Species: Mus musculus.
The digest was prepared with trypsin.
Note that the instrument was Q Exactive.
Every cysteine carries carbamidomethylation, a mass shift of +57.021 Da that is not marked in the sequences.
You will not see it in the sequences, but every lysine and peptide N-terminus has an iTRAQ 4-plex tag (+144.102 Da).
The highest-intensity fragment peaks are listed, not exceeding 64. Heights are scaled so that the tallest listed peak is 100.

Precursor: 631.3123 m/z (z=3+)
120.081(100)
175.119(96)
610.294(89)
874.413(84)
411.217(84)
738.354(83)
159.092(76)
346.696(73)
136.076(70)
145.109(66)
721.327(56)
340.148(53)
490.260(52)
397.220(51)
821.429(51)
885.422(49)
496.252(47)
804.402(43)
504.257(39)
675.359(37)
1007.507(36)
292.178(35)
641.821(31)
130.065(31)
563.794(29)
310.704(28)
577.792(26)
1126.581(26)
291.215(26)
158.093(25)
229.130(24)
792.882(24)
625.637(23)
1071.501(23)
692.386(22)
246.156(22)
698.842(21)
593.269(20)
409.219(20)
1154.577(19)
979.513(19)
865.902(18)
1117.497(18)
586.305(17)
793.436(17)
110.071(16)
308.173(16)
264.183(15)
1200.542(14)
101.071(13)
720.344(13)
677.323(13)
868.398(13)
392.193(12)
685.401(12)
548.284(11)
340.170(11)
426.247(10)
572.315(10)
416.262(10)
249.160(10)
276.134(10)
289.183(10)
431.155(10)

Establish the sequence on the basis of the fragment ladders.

Precursor: m/z 631.3123; charge: 3+; neutral mass: 1890.915 Da.

The y series is read from the C-terminus and starts from water plus a proton (19.018):
y1 175.119: +156.101 = R
y2 246.156: +71.037 = A
y3 409.219: +163.063 = Y
y4 496.252: +87.033 = S
y5 610.294: +114.042 = N
y6 738.354: +128.060 = Q
y7 885.422: +147.068 = F
y8 1071.501: +186.079 = W
y9 1200.542: +129.041 = E
Whole peptide (MH+) minus the last y ion: 691.38 = a gap of unknown composition

b series read N-terminus first; origin at a proton (1.007):
b1 308.173: +307.166 = Y with the terminal +144.10
b 692.386: +384.213 = a gap of unknown composition
b 821.429: +129.043 = E
b 1007.507: +186.078 = W
b 1154.577: +147.070 = F

Putting the steps together: Y[gap 384.213]EWFQNSYAR. This is not a full sequence.

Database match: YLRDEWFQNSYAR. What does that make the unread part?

LRD accounts for the 384.213 gap (calc. 384.212).
Calculated mass 1890.913 Da; observed 1890.915 Da.

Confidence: 0.99
Peak labels:
- 120.08: imm(F)
- 175.12: y1
- 610.29: y5
- 411.22: b5²⁺
- 738.35: y6
- 159.09: imm(W)
- 346.70: b4²⁺
- 136.08: imm(Y)
- 145.11: intact tag
- 721.33: y6-NH3
- 821.43: b5
- 885.42: y7
- 496.25: y4
- 804.40: b5-NH3
- 504.26: b6²⁺
- 675.36: b4-NH3
- 1007.51: b6
- 641.82: b8²⁺
- 577.79: b7²⁺
- 1126.58: a7
- 158.09: y1-NH3
- 229.13: y2-NH3
- 792.88: y12²⁺
- 625.64: parent-NH3³⁺
- 1071.50: y8
- 692.39: b4
- 246.16: y2
- 698.84: b9²⁺
- 593.27: y5-NH3
- 409.22: y3
- 1154.58: b7
- 979.51: a6
- 793.44: a5
- 308.17: b1
- 1200.54: y9
- 101.07: imm(Q)
- 720.34: y6-H2O
- 868.40: y7-NH3
- 392.19: y3-NH3
- 276.13: int FQ
- 289.18: b3²⁺
- 431.16: int DEW